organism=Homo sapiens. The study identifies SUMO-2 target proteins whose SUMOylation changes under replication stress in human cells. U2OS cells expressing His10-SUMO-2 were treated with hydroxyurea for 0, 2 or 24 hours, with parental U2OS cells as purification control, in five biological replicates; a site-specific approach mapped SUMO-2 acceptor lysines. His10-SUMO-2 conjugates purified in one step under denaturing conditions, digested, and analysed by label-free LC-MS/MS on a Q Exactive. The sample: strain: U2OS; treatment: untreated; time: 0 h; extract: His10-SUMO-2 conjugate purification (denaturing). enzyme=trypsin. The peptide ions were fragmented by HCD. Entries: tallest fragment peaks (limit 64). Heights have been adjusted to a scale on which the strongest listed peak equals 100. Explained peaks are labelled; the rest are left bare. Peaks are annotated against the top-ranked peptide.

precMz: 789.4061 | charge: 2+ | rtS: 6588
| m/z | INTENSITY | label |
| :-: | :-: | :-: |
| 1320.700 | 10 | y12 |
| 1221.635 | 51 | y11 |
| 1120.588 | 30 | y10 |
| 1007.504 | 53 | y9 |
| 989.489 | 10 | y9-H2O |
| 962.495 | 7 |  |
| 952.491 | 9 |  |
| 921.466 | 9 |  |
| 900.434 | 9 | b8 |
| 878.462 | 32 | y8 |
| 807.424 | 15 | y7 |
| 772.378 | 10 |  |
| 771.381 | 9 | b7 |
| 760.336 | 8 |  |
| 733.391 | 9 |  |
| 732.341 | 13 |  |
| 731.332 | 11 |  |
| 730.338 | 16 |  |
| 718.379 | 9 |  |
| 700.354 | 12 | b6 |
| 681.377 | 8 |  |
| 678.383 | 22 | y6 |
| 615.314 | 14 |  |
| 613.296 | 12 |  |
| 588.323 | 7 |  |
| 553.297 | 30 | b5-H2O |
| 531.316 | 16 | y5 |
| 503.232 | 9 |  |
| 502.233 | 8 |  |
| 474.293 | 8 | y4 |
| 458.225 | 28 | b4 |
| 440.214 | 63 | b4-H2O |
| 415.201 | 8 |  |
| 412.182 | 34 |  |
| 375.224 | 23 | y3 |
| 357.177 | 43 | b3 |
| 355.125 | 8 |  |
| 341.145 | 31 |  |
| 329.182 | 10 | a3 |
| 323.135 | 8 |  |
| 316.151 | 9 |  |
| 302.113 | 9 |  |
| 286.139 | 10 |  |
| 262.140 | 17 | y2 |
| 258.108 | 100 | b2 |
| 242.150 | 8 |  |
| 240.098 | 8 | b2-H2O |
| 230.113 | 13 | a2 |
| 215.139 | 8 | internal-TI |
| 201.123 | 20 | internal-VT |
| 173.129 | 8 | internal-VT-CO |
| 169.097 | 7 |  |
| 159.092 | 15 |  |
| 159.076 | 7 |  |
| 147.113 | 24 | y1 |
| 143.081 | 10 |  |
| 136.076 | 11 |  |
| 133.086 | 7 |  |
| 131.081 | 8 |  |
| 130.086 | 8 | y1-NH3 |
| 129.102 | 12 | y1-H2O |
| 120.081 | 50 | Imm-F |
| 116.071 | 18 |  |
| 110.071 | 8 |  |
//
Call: (carb)-DVVTIEAEFGVLDK
Est. probability: 99%
Modifications: carbamylation on the N-terminus | Theoretical neutral mass: 1576.7985 Da | Error: -0.5 ppm | Bonds covered: 12 of 13 | Order not shown by the fragments: D1-V2